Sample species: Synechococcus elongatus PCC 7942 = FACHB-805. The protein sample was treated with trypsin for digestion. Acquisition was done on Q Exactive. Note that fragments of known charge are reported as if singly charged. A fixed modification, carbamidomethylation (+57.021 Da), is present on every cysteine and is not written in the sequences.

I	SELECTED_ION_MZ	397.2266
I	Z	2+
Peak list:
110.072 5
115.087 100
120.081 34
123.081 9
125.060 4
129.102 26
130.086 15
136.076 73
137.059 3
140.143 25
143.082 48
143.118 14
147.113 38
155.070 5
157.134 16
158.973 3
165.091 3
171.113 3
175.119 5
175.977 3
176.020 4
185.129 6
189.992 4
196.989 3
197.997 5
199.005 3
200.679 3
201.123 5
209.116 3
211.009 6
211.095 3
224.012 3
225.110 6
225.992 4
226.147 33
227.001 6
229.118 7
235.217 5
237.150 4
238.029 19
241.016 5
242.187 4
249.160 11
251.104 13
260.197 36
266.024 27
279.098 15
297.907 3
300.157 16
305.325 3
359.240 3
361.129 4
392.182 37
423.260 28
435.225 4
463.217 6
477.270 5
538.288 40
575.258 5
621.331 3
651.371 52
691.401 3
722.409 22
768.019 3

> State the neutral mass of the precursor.
792.439 Da, which is the difference m/z − 1.00728 multiplied by 2.

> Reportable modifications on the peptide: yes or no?
No, nothing to report.

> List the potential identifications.
1) AALDYLK [confident]

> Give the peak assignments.
| m/z | ion |
|---|---|
| 147.113 | y1+ |
| 260.197 | y2+ |
| 423.260 | y3+ |
| 538.288 | y4+ |
| 651.371 | y5+ |
| 722.409 | y6+ |
| 143.082 | b2+ |
| 129.102 | y1-H2O+ |
| 130.086 | y1-NH3+ |
| 242.187 | y2-H2O+ |
| 115.087 | a2+ |
| 157.134 | internal-AL-CO |
| 185.129 | internal-AL |
| 201.123 | internal-LD-CO |
| 229.118 | internal-LD |
| 251.104 | internal-DY-CO |
| 279.098 | internal-DY |
| 300.157 | internal-ALD |
| 392.182 | internal-LDY |
| 463.217 | internal-ALDY |
| 136.076 | imm Y |

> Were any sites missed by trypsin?
Zero missed sites.

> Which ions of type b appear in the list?
b2.

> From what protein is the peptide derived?
Adenylosuccinate synthetase (purA, Q31KI0), residues 392 to 398; it is shared, with other genes numbering 1.

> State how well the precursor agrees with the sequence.
+0.6 ppm, based on a calculated m/z of 397.2264.